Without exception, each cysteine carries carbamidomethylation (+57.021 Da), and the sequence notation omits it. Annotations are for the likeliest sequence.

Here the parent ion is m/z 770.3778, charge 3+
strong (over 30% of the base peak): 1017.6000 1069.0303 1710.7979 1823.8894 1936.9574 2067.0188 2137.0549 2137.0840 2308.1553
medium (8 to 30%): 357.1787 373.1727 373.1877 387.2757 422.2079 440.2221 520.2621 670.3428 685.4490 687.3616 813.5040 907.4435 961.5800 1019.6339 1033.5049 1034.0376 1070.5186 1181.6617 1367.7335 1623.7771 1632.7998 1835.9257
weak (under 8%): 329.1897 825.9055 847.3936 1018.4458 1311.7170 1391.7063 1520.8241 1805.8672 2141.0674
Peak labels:
y7 907.4435
y13 1623.7771
y14 +S 1710.7979
y15 +L 1823.8894
y16 +L 1936.9574
y17^2+ +E 1033.5049
y18 +A 2137.0549
y18^2+ 1069.0303
b4 373.1727
y14-NH3^2+ 847.3936
y15-H2O 1805.8672
Hits: {"TAAELLSCDEKALEDSLCKR": 0.90}
Modified residues: only the fixed ones
Mass error: +3.3 ppm
Precursor neutral mass: 2308.112 Da
Order not shown by the fragments: T1-A2, C8-L13, E14-R20

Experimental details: The biological material was derived from Arabidopsis thaliana. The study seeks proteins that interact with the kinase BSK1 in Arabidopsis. Protease: trypsin. Fragment spectra were generated by CID and measured on timsTOF Pro.